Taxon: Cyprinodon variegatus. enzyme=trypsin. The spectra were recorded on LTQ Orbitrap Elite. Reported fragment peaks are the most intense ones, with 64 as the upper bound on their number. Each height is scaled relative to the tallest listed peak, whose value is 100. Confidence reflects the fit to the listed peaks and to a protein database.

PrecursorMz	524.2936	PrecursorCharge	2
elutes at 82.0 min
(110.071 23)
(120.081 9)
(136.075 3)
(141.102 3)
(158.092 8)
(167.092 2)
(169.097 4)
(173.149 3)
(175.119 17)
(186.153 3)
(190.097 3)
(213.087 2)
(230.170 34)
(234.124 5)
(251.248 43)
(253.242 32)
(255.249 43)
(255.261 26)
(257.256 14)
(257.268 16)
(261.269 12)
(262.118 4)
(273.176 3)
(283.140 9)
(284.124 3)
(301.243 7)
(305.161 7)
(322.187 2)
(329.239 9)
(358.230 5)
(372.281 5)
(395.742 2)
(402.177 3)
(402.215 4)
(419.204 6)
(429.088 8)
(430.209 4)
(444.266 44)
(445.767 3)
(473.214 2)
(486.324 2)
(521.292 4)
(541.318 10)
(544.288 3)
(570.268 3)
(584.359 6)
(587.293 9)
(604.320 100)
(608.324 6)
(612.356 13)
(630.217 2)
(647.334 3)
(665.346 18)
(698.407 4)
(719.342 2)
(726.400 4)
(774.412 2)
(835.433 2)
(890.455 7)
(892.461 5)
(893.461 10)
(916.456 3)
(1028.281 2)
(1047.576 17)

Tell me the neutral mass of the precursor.
The m/z less the proton mass (1.00728), all multiplied by 2, is 1046.573 Da.

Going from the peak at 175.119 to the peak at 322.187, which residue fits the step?
Subtraction gives 147.068, which matches the residue mass of phenylalanine (F) (147.068).

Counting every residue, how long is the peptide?
Length: 7 residues.

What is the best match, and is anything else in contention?
(+229.16)-VDPANFR, 99%

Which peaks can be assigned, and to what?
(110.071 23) ?
(120.081 9) immonium F
(136.075 3) ?
(141.102 3) ?
(158.092 8) y1-NH3
(167.092 2) ?
(169.097 4) ?
(173.149 3) ?
(175.119 17) y1
(186.153 3) ?
(190.097 3) ?
(213.087 2) ?
(230.170 34) cleaved tag
(234.124 5) ?
(251.248 43) ?
(253.242 32) ?
(255.249 43) ?
(255.261 26) ?
(257.256 14) ?
(257.268 16) ?
(261.269 12) ?
(262.118 4) ?
(273.176 3) ?
(283.140 9) internal PAN
(284.124 3) internal DPA
(301.243 7) a1
(305.161 7) y2-NH3
(322.187 2) y2
(329.239 9) b1
(358.230 5) ?
(372.281 5) ?
(395.742 2) ?
(402.177 3) ?
(402.215 4) ?
(419.204 6) y3-NH3
(429.088 8) ?
(430.209 4) internal PANF
(444.266 44) b2
(445.767 3) ?
(473.214 2) ?
(486.324 2) ?
(521.292 4) ?
(541.318 10) b3
(544.288 3) ?
(570.268 3) ?
(584.359 6) a4
(587.293 9) y5-NH3
(604.320 100) y5
(608.324 6) ?
(612.356 13) b4
(630.217 2) ?
(647.334 3) ?
(665.346 18) ?
(698.407 4) a5
(719.342 2) y6
(726.400 4) b5
(774.412 2) ?
(835.433 2) ?
(890.455 7) ?
(892.461 5) ?
(893.461 10) ?
(916.456 3) ?
(1028.281 2) ?
(1047.576 17) prec